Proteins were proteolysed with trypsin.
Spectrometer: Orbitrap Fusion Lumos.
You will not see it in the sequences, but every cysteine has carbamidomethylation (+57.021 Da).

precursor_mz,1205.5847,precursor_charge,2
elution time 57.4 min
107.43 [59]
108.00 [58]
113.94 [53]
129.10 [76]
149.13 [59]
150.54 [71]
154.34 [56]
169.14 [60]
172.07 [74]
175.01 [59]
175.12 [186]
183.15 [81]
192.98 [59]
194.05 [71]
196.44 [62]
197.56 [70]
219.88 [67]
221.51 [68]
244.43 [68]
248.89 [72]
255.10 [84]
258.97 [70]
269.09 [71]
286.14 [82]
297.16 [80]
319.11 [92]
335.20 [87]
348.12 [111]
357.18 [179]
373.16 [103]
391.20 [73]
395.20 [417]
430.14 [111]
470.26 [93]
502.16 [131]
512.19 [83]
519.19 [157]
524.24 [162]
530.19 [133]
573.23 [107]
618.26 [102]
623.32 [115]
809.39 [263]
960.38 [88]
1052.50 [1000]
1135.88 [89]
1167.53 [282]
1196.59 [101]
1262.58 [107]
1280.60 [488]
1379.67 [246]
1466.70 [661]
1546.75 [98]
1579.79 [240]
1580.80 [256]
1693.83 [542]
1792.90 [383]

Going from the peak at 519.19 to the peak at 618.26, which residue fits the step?
That is a gap of 99.07, so it matches valine (V) (residue mass 99.07).

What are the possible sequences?
AEM[Oxidation]NGVVNLSVLDGWWVEGYR (high)

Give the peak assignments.
172.07 internal NG | 175.12 y1 | 286.14 internal LDG | 319.11 internal M[Oxidation]NG | 348.12 b3 | 395.20 y3 | 502.16 b5-17 | 519.19 b5 | 524.24 y4 | 618.26 b6 | 623.32 y5 | 809.39 y6 | 1052.50 y8 | 1167.53 y9 | 1280.60 y10 | 1379.67 y11 | 1466.70 y12 | 1579.79 y13 | 1580.80 y13 13C | 1693.83 y14 | 1792.90 y15

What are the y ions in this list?
y1, y3, y4, y5, y6, y8, y9, y10, y11, y12, y13, y14 and y15.

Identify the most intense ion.
m/z 1052.50, ion y8, the last 8 residues (GWWVEGYR), charge 1+.

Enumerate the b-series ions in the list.
b3, b5 and b6.